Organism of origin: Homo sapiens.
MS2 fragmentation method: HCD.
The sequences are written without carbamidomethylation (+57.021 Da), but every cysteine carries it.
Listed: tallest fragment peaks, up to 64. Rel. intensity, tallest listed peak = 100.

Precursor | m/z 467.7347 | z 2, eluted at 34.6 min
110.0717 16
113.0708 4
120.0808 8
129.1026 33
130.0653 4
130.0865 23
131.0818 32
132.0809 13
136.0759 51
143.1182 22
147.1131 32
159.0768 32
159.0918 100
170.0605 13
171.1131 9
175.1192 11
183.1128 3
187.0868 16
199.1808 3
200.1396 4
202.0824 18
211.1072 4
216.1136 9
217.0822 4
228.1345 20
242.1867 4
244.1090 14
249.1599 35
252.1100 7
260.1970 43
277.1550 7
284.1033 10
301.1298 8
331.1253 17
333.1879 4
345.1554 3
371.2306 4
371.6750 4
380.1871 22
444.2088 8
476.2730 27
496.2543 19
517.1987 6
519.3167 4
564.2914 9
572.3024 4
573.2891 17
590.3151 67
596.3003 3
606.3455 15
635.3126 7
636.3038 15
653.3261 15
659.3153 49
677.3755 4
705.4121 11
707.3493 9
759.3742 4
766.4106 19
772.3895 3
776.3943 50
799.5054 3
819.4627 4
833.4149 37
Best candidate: TGWNSELK 0.99
Modified residues: none; Formula: C41H63N11O14; Bond coverage: 6 of 7
Ion assignments:
  129.1026 y1-H2O
  130.0865 y1-NH3
  131.0818 a2
  147.1131 y1
  159.0768 b2
  159.0918 imm(W)
  202.0824 NS internal
  216.1136 GW-CO internal
  217.0822 SE internal
  242.1867 y2-H2O
  244.1090 GW internal
  260.1970 y2
  301.1298 WN internal
  331.1253 NSE internal
  345.1554 b3
  371.2306 y3-H2O
  380.1871 y6-NH3++
  444.2088 NSEL internal
  476.2730 y4
  572.3024 y5-H2O
  573.2891 y5-NH3
  590.3151 y5
  759.3742 y6-NH3
  776.3943 y6
  833.4149 y7